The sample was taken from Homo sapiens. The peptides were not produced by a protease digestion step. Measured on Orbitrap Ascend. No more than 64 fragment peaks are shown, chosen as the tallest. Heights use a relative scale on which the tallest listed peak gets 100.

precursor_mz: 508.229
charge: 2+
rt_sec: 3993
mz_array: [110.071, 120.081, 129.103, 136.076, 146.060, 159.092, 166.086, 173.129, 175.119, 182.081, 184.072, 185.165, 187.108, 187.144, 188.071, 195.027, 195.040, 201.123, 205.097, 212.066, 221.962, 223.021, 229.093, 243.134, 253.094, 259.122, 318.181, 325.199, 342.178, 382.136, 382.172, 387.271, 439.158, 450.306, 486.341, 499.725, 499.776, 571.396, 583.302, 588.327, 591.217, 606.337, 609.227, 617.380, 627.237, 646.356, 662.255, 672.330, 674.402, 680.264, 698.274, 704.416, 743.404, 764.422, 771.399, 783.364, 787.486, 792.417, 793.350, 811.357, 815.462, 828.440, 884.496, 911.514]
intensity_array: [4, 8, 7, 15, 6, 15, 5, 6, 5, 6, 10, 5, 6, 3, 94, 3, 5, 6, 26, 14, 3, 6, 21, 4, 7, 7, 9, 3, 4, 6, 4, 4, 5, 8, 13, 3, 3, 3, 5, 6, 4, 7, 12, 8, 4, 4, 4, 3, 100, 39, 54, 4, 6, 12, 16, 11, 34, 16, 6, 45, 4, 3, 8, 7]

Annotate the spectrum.
205.097 y1 +W, 318.181 y2 +L, 253.094 b2 +DH, 382.136 b3 +E, 439.158 b4 +G, 627.237 b6 +ST, 698.274 b7 +A, 811.357 b8 +L, 609.227 b6-H2O, 680.264 b7-H2O, 793.350 b8-H2O, 783.364 a8, 110.071 immonium H, 159.092 immonium W

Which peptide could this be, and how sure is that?
DHEGSTALW, probability 99%

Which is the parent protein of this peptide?
Rabankyrin-5 (ANKFY1, Q9P2R3), residues 398 to 406.

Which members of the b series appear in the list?
b2, b3, b4, b6, b7 and b8.

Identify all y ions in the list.
y1 and y2.

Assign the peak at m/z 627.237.
m/z 627.237 represents b6, namely the first 6 residues (DHEGST), charge 1+.